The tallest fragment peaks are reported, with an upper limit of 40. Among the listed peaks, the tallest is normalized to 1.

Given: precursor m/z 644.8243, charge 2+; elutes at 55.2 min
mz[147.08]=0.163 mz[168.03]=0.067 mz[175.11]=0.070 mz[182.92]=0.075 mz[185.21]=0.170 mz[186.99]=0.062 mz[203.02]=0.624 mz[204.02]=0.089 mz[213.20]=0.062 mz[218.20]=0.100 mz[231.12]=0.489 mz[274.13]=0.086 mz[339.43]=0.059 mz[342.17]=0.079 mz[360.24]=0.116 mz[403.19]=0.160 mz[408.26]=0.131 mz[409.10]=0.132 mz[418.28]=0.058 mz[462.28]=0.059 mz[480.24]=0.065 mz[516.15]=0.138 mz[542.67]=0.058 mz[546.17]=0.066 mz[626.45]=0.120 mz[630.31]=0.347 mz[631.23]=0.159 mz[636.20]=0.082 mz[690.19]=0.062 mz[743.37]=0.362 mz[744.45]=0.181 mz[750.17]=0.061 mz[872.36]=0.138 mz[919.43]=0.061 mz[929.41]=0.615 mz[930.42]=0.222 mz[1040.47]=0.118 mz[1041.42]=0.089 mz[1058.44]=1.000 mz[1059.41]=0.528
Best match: TEEGELNLEVR, 0.99
Monoisotopic mass: 1287.6307 Da; Share of listed intensity explained: 76%; Bond coverage: 9 of 10; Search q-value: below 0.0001; From protein: Uncharacterized protein (HMPREF0389_01677, E8RK67); Protein positions: 146-156; Taxon: Filifactor alocis; Measured neutral mass: 1287.634 Da
Explained peaks:
y9: 1058.44
a2: 203.02
y8: 929.41
y9 M+1: 1059.41
b2: 231.12
y6: 743.37
y5: 630.31
y8 M+1: 930.42
y6 M+1: 744.45
y3: 403.19
y5 M+1: 631.23
y7: 872.36
y4: 516.15
y9-18: 1040.47
b3: 360.24
y2: 274.13
b3-18: 342.17
y1: 175.11
b5: 546.17
b2-18: 213.20

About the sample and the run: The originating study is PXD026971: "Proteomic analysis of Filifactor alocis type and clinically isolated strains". Species: Filifactor alocis. Recorded for this sample: material: cells; medium: fastidious anaerobe agar; time: 3 days; extract: tryptic digest (PreOmics iST). The digest was prepared with trypsin. Recorded with HCD fragmentation (instrument: Orbitrap Fusion). Expect fragment mass errors of up to 0.5 m/z.